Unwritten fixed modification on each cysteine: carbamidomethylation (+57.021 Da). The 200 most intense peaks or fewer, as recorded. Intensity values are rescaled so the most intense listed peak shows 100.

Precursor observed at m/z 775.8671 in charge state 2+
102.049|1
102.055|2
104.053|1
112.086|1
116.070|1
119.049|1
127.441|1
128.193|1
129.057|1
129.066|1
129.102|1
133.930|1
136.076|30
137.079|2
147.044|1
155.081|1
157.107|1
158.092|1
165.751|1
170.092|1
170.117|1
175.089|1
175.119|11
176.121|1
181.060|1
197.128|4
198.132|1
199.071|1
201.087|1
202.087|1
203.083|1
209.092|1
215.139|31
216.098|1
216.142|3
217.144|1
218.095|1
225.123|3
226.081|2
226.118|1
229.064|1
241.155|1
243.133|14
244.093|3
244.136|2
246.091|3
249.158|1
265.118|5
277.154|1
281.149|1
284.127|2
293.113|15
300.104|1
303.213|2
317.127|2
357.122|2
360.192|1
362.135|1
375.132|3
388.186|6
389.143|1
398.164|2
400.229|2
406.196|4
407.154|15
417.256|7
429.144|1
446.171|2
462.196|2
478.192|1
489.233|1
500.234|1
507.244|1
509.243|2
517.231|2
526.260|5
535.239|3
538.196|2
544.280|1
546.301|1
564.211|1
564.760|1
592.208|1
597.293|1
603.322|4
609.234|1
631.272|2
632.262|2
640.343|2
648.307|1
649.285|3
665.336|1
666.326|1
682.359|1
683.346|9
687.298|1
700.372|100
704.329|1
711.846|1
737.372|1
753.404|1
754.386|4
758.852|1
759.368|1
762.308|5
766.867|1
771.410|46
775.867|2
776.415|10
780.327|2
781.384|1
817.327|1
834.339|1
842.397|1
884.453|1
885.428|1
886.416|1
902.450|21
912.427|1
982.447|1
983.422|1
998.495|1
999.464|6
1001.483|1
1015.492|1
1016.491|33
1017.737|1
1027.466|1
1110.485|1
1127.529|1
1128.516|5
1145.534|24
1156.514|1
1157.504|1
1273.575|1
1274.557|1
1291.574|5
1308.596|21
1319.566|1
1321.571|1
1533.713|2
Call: EIYENMAPGENKR, secure
Elemental formula: C65H103N19O23S; Calculated mass: 1549.7195 Da; Precursor mass error: +0.1 ppm; Matched intensity: 89%; Bonds covered: 11 of 12; Neutral mass: 1549.720 Da; Residues the ladder does not order: E1-I2
Fragment matches: [(102.055, "a(1)"), (104.053, "M immonium"), (112.086, "R-NH3 immonium"), (136.076, "Y immonium"), (137.079, "Y immonium iso1"), (155.081, "int PG"), (157.107, "y(1)-H2O"), (158.092, "y(1)-NH3"), (175.089, "int MA-CO"), (175.119, "y(1)"), (176.121, "y(1) iso1"), (203.083, "int MA"), (215.139, "a(2)"), (216.098, "int EN-CO"), (216.142, "a(2) iso1"), (217.144, "a(2) iso2"), (218.095, "int NM-CO"), (225.123, "b(2)-H2O"), (226.081, "int EN-H2O"), (226.118, "int APG"), (243.133, "b(2)"), (244.093, "int EN"), (244.136, "b(2) iso1"), (246.091, "int NM"), (249.158, "int IY-CO"), (265.118, "int YE-CO"), (277.154, "int IY"), (293.113, "int YE"), (303.213, "y(2)"), (317.127, "int NMA"), (357.122, "int ENM-H2O"), (375.132, "int ENM"), (388.186, "b(3)-H2O"), (389.143, "int YEN-H2O"), (398.164, "int PGEN"), (400.229, "y(3)-NH3"), (406.196, "b(3)"), (407.154, "int YEN"), (417.256, "y(3)"), (446.171, "int ENMA"), (500.234, "y(9)-NH3++"), (507.244, "a(4)"), (517.231, "b(4)-H2O"), (526.260, "int PGENK"), (535.239, "b(4)"), (538.196, "int YENM"), (546.301, "y(4)"), (564.760, "y(10)-NH3++"), (603.322, "y(5)"), (631.272, "b(5)-H2O"), (649.285, "b(5)"), (682.359, "y(6)-H2O"), (683.346, "y(6)-NH3"), (700.372, "y(6)"), (753.404, "y(7)-H2O"), (754.386, "y(7)-NH3"), (762.308, "b(6)-H2O"), (766.867, "p-H2O++"), (771.410, "y(7)"), (775.867, "p++"), (780.327, "b(6)"), (834.339, "b(7)-NH3"), (885.428, "y(8)-NH3"), (902.450, "y(8)"), (999.464, "y(9)-NH3"), (1016.491, "y(9)"), (1127.529, "y(10)-H2O"), (1128.516, "y(10)-NH3"), (1145.534, "y(10)"), (1291.574, "y(11)-NH3"), (1308.596, "y(11)")]

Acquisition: The protein sample was treated with trypsin for digestion. Instrument of acquisition: Orbitrap Fusion Lumos.